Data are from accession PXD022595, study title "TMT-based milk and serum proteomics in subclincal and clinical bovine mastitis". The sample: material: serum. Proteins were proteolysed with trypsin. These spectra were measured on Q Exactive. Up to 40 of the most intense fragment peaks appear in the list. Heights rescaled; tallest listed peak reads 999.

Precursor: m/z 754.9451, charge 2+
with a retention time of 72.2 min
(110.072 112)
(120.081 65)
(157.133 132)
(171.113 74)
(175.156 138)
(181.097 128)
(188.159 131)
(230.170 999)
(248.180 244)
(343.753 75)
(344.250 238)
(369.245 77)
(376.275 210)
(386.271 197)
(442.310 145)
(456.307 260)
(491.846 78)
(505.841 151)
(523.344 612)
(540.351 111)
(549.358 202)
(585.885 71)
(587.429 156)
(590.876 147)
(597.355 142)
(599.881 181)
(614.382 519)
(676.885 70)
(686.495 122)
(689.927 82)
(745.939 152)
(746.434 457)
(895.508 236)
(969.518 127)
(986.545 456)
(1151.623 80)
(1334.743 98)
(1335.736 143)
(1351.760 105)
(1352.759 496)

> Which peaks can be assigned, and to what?
230.170 is intact tag, 523.344 is y2, 614.382 is b3, 746.434 is precursor-17^2, 986.545 is b7, 895.508 is y6, 376.275 is y1, 386.271 is b1, 745.939 is precursor-18^2, 597.355 is b3-17, 969.518 is b7-17, 120.081 is F immonium

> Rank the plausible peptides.
(+229.16)-RLDGSLDFK(+229.16) 0.99

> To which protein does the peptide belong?
Fibrinogen gamma-B chain (FGG, P12799), residues 220 to 228.

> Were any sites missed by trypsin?
1 in total, after R1.

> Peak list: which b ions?
b1, b3 and b7.

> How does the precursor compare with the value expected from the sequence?
Calculated m/z: 754.9455; error: -0.5 ppm.